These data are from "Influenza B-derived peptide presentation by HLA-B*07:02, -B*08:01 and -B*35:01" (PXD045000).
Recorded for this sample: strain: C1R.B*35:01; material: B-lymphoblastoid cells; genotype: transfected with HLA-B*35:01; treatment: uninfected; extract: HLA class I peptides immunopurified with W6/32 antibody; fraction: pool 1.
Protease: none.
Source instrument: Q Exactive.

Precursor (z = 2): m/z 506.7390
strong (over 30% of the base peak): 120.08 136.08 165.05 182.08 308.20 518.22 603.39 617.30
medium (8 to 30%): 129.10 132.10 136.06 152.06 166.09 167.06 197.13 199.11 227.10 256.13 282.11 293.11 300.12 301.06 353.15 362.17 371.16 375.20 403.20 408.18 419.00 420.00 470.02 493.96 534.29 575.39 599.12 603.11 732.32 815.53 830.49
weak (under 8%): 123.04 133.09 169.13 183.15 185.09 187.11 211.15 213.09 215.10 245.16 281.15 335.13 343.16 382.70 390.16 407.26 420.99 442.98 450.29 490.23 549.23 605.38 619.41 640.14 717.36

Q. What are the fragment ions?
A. y1 +Y = 182.08, y2 +V = 281.15, b2 +DP = 213.09, b3 +S = 300.12, b4 +A = 371.16, b5 +F = 518.22, b6 +V = 617.30, b7 +D = 732.32, b3-H2O = 282.11, b4-H2O = 353.15, a2 = 185.09, a4 = 343.16, a5 = 490.23, VD-CO internal = 187.11, VD internal = 215.10, PSA internal = 256.13, FVD internal = 362.17, PSAF internal = 403.20, imm. Y = 136.08

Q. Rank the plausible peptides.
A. DPSAFVDVY (0.99)

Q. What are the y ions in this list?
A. y1 and y2.

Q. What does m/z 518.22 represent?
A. m/z: 518.22 | Ion: b5 | Description: the first 5 residues (DPSAF), charge 1+

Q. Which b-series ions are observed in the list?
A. b2, b3, b4, b5, b6 and b7.